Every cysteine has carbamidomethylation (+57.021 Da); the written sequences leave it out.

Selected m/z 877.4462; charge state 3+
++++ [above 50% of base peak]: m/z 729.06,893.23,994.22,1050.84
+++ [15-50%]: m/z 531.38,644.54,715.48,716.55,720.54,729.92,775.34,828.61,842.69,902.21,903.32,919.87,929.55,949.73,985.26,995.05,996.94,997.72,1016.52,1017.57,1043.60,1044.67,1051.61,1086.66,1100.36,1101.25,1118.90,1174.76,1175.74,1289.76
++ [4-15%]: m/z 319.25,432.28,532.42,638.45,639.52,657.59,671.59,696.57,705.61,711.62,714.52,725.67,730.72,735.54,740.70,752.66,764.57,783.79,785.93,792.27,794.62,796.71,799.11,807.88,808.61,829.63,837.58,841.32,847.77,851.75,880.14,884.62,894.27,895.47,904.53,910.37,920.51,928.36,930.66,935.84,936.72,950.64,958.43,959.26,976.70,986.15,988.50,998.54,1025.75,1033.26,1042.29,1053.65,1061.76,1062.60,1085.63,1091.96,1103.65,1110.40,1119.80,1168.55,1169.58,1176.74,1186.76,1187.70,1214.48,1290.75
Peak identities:
319.25,y3
432.28,y4
531.38,y5
644.54,y6
715.48,y7
828.61,y8
929.55,y9
1043.60,y10
1174.76,y11
1289.76,y12
764.57,y14^2+
996.94,y18^2+
1061.76,y19^2+
1118.90,y20^2+
775.34,b7
1016.52,b9
1103.65,b10
671.59,b12^2+
729.06,b13^2+
794.62,b14^2+
902.21,b16^2+
958.43,b17^2+
994.22,b18^2+
1050.84,b19^2+
1100.36,b20^2+
1025.75,y10-H2O
532.42,y5 M+1
716.55,y7 M+1
829.63,y8 M+1
930.66,y9 M+1
1017.57,b9 M+1
1044.67,y10 M+1
1175.74,y11 M+1
1290.75,y12 M+1
Rank 1: IN[Ammonia-loss]ALNEHQLSTHDMNTLALVIDGK
Probability correct: 0.40
Lower-ranked matches: INALN[Ammonia-loss]EHQLSTHDMNTLALVIDGK, 0.25; INALNEHQ[Ammonia-loss]LSTHDMNTLALVIDGK, 0.10
The fragments leave the site open.

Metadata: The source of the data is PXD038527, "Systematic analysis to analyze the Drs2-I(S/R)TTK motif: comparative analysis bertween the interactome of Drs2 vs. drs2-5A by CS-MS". Species of origin: Saccharomyces cerevisiae. Recorded for this sample: material: cells; treatment: DSSO crosslinking 2.5 mM; extract: GFP-Trap pull-down. Protease: trypsin. Data were collected with CID fragmentation on LTQ Orbitrap Velos. Expect fragment mass errors of up to 0.5 m/z.